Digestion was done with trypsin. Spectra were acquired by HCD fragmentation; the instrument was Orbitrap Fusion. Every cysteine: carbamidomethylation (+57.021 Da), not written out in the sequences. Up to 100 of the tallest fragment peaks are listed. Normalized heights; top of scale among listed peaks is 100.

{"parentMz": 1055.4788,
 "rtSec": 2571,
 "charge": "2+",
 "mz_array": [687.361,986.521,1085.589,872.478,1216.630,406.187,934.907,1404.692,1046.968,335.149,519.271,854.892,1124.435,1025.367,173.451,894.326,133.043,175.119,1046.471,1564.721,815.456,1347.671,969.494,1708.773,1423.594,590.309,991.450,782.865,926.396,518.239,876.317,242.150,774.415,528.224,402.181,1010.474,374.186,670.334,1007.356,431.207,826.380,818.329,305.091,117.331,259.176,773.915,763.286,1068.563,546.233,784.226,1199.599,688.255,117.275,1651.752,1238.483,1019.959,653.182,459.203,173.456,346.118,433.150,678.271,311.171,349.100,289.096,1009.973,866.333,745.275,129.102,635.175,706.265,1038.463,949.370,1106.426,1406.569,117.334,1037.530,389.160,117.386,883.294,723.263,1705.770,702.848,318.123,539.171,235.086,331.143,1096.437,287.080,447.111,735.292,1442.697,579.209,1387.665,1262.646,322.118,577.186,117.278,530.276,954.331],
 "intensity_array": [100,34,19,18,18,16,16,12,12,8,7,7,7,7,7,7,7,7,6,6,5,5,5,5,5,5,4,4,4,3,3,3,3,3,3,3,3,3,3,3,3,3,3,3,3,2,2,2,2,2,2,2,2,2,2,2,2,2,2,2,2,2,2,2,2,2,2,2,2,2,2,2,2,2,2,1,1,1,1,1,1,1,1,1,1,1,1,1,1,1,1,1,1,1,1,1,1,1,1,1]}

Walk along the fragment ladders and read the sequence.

For precursor m/z 1055.4788 and charge 2+: neutral mass 2108.943 Da.

For the y series, read from the C-terminus and start from water plus a proton (19.018):
y1 175.119: +156.101 = R
y2 335.149: +160.030 = C(+57.02)
y3 406.187: +71.038 = A
y4 519.271: +113.084 = L/I
y5 590.309: +71.038 = A
y6 687.361: +97.052 = P
y7 815.456: +128.095 = K
y8 872.478: +57.022 = G
y9 986.521: +114.043 = N
y10 1085.589: +99.068 = V
y11 1216.630: +131.041 = M
y12 1347.671: +131.041 = M
y13 1404.692: +57.021 = G
y14 1564.721: +160.029 = C(+57.02)
y15 1651.752: +87.031 = S
y16 1708.773: +57.021 = G
Mass difference, last y ion to MH+: 401.18 = an unresolved gap

For the b series, read from the N-terminus and start from a proton (1.007):
b? 242.150: +241.143 = a gap that may be L/I + Q (this step gives no order)
b? 402.181: +160.031 = C(+57.02)
b? 459.203: +57.022 = G
b? 546.233: +87.030 = S
b? 706.265: +160.032 = C(+57.02)
b? 763.286: +57.021 = G
b? 894.326: +131.040 = M
b? 1025.367: +131.041 = M
b? 1124.435: +99.068 = V
b? 1238.483: +114.048 = N
b? 1423.594: +185.111 = a gap that may be G + K (this step gives no order)

These singly charged ions give only part of the sequence: [241.143]CGSCGMMVNGKPALACR. I and L are not distinguished.

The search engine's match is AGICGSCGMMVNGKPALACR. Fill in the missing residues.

AGI weighs 241.143, for the gap of 241.143.
Calculated mass 2108.941 Da; observed 2108.943 Da.

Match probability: 0.99
Identified fragments: {"y6": 687.361, "y9": 986.521, "y10": 1085.589, "y8": 872.478, "y11": 1216.630, "y3": 406.187, "y17²⁺": 934.907, "y13": 1404.692, "precursor-NH3²⁺": 1046.968, "y2": 335.149, "y4": 519.271, "y16²⁺": 854.892, "b11": 1124.435, "b10": 1025.367, "b9": 894.326, "Imm-C(cam)": 133.043, "y1": 175.119, "precursor-H2O²⁺": 1046.471, "y14": 1564.721, "y7": 815.456, "y12": 1347.671, "y9-NH3": 969.494, "y16": 1708.773, "b14": 1423.594, "y5": 590.309, "y18²⁺": 991.450, "y14²⁺": 782.865, "y17-NH3²⁺": 926.396, "a6": 518.239, "b9-H2O": 876.317, "b3": 242.150, "b6-H2O": 528.224, "b4": 402.181, "a4": 374.186, "y6-NH3": 670.334, "b10-H2O": 1007.356, "a5": 431.207, "y15²⁺": 826.380, "int CGS": 305.091, "b8": 763.286, "y10-NH3": 1068.563, "b6": 546.233, "y11-NH3": 1199.599, "b7-H2O": 688.255, "y15": 1651.752, "b12": 1238.483, "y19²⁺": 1019.959, "b5": 459.203, "a7": 678.271, "int CGM": 349.100, "a9": 866.333, "b8-H2O": 745.275, "b7": 706.265, "b11-H2O": 1106.426, "b14-NH3": 1406.569, "y3-NH3": 389.160, "y13²⁺": 702.848, "y2-NH3": 318.123, "int GIC": 331.143, "a11": 1096.437, "int CGS-H2O": 287.080, "a8": 735.292, "y13-NH3": 1387.665}